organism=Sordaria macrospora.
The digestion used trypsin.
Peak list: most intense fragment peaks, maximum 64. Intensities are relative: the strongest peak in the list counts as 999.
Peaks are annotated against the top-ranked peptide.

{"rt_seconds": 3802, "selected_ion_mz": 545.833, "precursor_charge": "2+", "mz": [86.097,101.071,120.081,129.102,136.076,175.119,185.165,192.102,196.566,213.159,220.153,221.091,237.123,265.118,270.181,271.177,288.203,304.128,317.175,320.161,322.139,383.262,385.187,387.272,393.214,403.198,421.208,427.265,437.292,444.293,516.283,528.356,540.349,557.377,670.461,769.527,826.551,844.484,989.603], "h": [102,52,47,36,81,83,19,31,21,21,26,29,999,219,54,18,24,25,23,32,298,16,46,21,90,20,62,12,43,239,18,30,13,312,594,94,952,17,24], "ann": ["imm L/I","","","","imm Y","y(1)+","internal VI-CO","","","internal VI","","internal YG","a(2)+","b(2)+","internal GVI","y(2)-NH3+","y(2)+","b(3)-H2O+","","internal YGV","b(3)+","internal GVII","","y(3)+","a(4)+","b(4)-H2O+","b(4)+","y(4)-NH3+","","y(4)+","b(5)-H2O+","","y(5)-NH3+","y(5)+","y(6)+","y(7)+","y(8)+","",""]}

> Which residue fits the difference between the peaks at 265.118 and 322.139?
gap=57.021; residue=glycine (G); residue mass=57.021

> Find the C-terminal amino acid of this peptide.
Arginine (R)

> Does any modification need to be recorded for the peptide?
No reportable modification.

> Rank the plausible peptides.
TYGVIIGVLR
Estimated confidence: high

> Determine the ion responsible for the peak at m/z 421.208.
m/z 421.208 represents b(4)+, namely the first 4 residues (TYGV), charge 1+.